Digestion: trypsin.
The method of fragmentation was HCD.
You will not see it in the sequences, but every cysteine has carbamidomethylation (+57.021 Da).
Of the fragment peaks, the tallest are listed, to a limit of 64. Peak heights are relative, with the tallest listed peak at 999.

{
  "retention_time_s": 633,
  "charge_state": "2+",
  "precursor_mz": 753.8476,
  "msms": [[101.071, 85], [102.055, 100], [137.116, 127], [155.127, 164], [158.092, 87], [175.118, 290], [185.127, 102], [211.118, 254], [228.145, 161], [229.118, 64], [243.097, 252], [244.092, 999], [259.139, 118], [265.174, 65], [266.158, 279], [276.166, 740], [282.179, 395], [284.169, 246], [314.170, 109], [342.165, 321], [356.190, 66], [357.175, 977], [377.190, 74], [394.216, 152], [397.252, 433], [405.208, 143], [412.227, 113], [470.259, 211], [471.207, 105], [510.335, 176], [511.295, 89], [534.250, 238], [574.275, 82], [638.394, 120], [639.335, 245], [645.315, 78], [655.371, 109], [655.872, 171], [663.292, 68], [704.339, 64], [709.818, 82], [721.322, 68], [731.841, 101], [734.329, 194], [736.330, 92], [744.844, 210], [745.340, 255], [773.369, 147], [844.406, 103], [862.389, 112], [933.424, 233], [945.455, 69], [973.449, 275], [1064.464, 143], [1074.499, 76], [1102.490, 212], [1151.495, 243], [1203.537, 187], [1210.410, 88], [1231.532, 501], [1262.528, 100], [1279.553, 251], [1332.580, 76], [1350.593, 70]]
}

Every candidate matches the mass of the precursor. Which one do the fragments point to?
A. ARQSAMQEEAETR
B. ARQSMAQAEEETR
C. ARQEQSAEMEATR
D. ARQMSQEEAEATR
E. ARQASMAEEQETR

Final answer: B, ARQSMAQAEEETR.

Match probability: 99%
Peak identities: imm(Q) at 101.071 | imm(E) at 102.055 | y1-NH3 at 158.092 | y1 at 175.118 | b2-NH3 at 211.118 | b2 at 228.145 | y2-NH3 at 259.139 | y2 at 276.166 | y3 at 405.208 | y4 at 534.250 | b5 at 574.275 | b6 at 645.315 | y5 at 663.292 | y12-NH3 2+ at 709.818 | y6 at 734.329 | precursor-H2O 2+ at 744.844 | precursor-NH3 2+ at 745.340 | b7 at 773.369 | b8 at 844.406 | y7 at 862.389 | y8 at 933.424 | a9 at 945.455 | b9 at 973.449 | y9 at 1064.464 | a10 at 1074.499 | b10 at 1102.490 | y10 at 1151.495 | a11 at 1203.537 | b11 at 1231.532 | y11-NH3 at 1262.528 | y11 at 1279.553 | b12 at 1332.580